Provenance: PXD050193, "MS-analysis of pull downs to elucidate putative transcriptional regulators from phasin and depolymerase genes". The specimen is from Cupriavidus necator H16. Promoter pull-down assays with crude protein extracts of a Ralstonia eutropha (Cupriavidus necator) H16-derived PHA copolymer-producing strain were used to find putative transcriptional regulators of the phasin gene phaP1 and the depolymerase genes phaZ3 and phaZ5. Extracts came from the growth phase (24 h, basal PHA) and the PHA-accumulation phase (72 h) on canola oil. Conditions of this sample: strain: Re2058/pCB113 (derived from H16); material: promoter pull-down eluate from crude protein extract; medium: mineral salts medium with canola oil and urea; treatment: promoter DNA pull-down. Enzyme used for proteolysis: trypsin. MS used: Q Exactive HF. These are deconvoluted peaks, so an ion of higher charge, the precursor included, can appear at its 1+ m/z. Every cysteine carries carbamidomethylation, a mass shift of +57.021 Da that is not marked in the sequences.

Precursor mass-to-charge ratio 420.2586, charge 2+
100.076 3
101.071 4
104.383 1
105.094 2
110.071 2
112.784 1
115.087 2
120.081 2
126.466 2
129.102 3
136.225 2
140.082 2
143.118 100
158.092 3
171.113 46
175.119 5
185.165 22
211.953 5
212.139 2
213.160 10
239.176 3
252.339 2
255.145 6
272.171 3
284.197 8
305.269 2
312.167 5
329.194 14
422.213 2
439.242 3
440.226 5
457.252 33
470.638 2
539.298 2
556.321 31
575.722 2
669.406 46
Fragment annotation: immonium Q (101.071); a2 (143.118); y1-NH3 (158.092); b2 (171.113); y1 (175.119); internal VL-CO (185.165); internal VL (213.160); y2-NH3 (255.145); y2 (272.171); b3 (284.197); y3-NH3 (312.167); y3 (329.194); y4-H2O (439.242); y4-NH3 (440.226); y4 (457.252); y5-NH3 (539.298); y5 (556.321); y6 (669.406)
Peptide: AVLVQGPR
ID confidence: 0.99
Modified residues: none
Formula: C37H66N12O10
Precursor error: +0.2 ppm
Intensity explained: 90%
Cleavages seen: 6 of 7
From protein: DUF5666 domain-containing protein (H16_A0496, Q0KEC5)
Precursor neutral mass: 838.503 Da
Order taken from the database: A1-V2